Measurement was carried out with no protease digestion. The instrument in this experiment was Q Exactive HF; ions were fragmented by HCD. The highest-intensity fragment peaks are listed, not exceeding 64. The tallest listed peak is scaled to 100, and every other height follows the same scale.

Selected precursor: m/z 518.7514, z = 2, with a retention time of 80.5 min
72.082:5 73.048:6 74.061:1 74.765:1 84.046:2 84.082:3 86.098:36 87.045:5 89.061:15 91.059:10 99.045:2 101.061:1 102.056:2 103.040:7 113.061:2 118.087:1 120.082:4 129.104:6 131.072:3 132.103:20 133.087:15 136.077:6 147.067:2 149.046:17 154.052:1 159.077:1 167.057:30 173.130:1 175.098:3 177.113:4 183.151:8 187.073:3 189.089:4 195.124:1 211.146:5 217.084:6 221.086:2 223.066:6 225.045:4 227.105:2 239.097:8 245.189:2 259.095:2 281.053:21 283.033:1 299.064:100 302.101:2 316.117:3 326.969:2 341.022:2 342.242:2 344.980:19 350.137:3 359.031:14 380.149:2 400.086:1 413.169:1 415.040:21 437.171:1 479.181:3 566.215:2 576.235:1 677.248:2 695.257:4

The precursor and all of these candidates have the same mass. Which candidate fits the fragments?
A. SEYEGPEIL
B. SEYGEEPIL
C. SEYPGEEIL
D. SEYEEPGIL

Best fit: B
b and y ions matched to peaks: 5 for A, 8 for B, 4 for C and 4 for D.

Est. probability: 99%
Marked peaks: y1 132.103, y2 245.189, y3 342.242, b2 217.084, b3 380.149, b4 437.171, b5 566.215, b6 695.257, b6-H2O 677.248, a2 189.089, imm(E-H2O) 84.046, imm(L/I) 86.098, imm(E) 102.056, imm(Y) 136.077